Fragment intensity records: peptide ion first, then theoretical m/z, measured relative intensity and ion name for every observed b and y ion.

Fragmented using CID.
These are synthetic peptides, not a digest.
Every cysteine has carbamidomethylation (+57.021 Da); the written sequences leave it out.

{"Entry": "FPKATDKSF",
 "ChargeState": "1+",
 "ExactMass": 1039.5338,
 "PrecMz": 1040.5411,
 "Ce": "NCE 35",
 "ions": [[373.223, 11, "b3"], [381.213, 3, "y3"], [444.261, 10, "b4"], [496.240, 4, "y4"], [545.308, 12, "b5"], [597.288, 5, "y5"], [660.335, 87, "b6"], [668.325, 22, "y6"], [788.430, 100, "b7"], [796.420, 84, "y7"], [875.462, 41, "b8"], [893.473, 18, "y8"]]}

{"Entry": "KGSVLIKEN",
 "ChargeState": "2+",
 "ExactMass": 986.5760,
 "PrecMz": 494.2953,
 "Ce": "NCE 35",
 "ions": [[186.124, 8, "b2"], [243.158, 6, "b5^2"], [262.103, 8, "y2"], [358.221, 3, "y6^2"], [372.224, 11, "b4"], [390.198, 42, "y3"], [401.737, 8, "y7^2"], [428.269, 64, "b8^2"], [430.248, 6, "y8^2"], [485.308, 100, "b5"], [503.282, 17, "y4"], [598.392, 67, "b6"], [616.366, 22, "y5"], [715.435, 6, "y6"], [726.487, 47, "b7"], [802.467, 8, "y7"], [855.530, 11, "b8"], [859.488, 39, "y8"]]}

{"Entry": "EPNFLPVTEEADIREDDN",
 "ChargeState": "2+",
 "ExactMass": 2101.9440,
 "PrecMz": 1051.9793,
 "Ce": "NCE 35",
 "ions": [[538.728, 2, "y9^2"], [601.298, 7, "b5"], [648.258, 19, "y5"], [751.834, 6, "y13^2"], [761.342, 12, "y6"], [808.376, 3, "y14^2"], [876.369, 8, "y7"], [938.932, 2, "y16^2"], [947.406, 7, "y8"], [985.953, 4, "b17^2"], [987.458, 1, "y17^2"], [1076.449, 7, "y9"], [1205.492, 6, "y10"], [1306.539, 19, "y11"], [1342.616, 4, "b12"], [1405.608, 2, "y12"], [1455.700, 2, "b13"], [1502.661, 100, "y13"], [1615.745, 7, "y14"]]}

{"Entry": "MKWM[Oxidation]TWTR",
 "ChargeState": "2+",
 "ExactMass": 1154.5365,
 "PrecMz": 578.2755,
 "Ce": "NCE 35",
 "ions": [[175.119, 2, "y1"], [260.143, 17, "b2"], [276.167, 4, "y2"], [446.222, 14, "b3"], [448.708, 4, "y6^2"], [462.246, 7, "y3"], [512.755, 27, "y7^2"], [563.294, 15, "y4"], [593.257, 2, "b4"], [694.305, 1, "b5"], [710.329, 23, "y5"], [880.384, 2, "b6"], [896.408, 100, "y6"], [981.432, 2, "b7"], [1024.503, 4, "y7"]]}

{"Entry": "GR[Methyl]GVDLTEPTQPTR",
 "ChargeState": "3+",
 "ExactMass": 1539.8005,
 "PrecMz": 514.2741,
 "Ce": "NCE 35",
 "ions": [[306.677, 2, "b6^2"], [350.193, 100, "y6^2"], [357.201, 9, "b7^2"], [373.219, 19, "y3"], [414.714, 14, "y7^2"], [421.722, 76, "b8^2"], [465.238, 3, "y8^2"], [470.248, 6, "b9^2"], [499.262, 6, "b5"], [501.278, 7, "y4"], [520.772, 1, "b10^2"], [584.801, 29, "b11^2"], [602.326, 4, "y5"], [612.346, 8, "b6"], [633.328, 1, "b12^2"], [657.338, 1, "y12^2"], [683.852, 1, "b13^2"], [699.378, 60, "y6"], [713.394, 12, "b7"], [828.421, 4, "y7"], [842.437, 54, "b8"]]}

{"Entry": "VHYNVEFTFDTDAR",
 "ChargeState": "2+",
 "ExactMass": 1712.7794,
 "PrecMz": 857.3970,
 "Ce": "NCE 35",
 "ions": [[246.156, 3, "y2"], [361.183, 3, "y3"], [400.198, 25, "b3"], [462.231, 14, "y4"], [486.725, 2, "y8^2"], [514.241, 12, "b4"], [551.246, 3, "y9^2"], [569.272, 3, "b9^2"], [577.258, 9, "y5"], [613.309, 36, "b5"], [677.309, 2, "b11^2"], [724.326, 28, "y6"], [734.823, 1, "b12^2"], [739.333, 1, "y12^2"], [742.352, 28, "b6"], [770.341, 4, "b13^2"], [807.863, 49, "y13^2"], [825.374, 45, "y7"], [889.420, 21, "b7"], [972.442, 49, "y8"], [990.468, 14, "b8"], [1101.485, 89, "y9"], [1137.536, 6, "b9"], [1200.553, 27, "y10"], [1252.563, 21, "b10"], [1314.596, 47, "y11"], [1353.611, 2, "b11"], [1468.638, 27, "b12"], [1477.659, 100, "y12"], [1539.675, 3, "b13"]]}

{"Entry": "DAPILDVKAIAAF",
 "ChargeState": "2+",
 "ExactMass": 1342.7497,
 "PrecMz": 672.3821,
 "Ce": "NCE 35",
 "ions": [[237.123, 6, "y2"], [284.124, 2, "b3"], [308.160, 10, "y3"], [397.208, 6, "b4"], [421.245, 2, "y4"], [492.282, 3, "y5"], [510.292, 14, "b5"], [518.805, 3, "b10^2"], [554.324, 19, "b11^2"], [579.350, 89, "y11^2"], [589.843, 100, "b12^2"], [614.869, 4, "y12^2"], [620.377, 10, "y6"], [625.319, 6, "b6"], [719.445, 5, "y7"], [724.388, 13, "b7"], [834.472, 18, "y8"], [852.483, 2, "b8"], [923.520, 5, "b9"], [947.556, 12, "y9"], [1036.604, 40, "b10"], [1060.640, 1, "y10"], [1107.641, 20, "b11"], [1157.693, 1, "y11"], [1178.678, 8, "b12"]]}